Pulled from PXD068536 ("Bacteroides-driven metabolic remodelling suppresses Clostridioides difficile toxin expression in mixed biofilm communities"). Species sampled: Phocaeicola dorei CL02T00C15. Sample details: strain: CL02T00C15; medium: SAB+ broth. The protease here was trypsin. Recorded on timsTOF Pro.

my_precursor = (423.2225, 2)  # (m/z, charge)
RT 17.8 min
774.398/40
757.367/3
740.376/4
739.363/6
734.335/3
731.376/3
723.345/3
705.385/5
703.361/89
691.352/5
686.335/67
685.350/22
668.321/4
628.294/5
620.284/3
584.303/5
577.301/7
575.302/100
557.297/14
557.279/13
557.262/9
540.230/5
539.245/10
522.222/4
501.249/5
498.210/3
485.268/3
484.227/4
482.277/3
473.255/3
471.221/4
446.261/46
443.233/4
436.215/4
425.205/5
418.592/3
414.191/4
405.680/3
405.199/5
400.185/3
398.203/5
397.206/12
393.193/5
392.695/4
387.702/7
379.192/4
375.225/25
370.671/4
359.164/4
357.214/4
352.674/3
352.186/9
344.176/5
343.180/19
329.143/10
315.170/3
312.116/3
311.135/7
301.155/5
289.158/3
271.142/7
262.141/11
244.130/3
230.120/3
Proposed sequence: AAQEALDK [very strong, 99%]
Error: +1.7 ppm
Precursor neutral mass: 844.430 Da
Order not shown by the fragments: D7-K8
Matched peaks:
mz,ion
262.141,y(2)+
375.225,y(3)+
446.261,y(4)+
575.302,y(5)+
703.361,y(6)+
352.186,y(6)++
774.398,y(7)+
387.702,y(7)++
271.142,b(3)+
400.185,b(4)+
471.221,b(5)+
584.303,b(6)+
244.130,y(2)-H2O+
357.214,y(3)-H2O+
557.297,y(5)-H2O+
685.350,y(6)-H2O+
686.335,y(6)-NH3+
343.180,y(6)-H2O++
757.367,y(7)-NH3+
379.192,y(7)-NH3++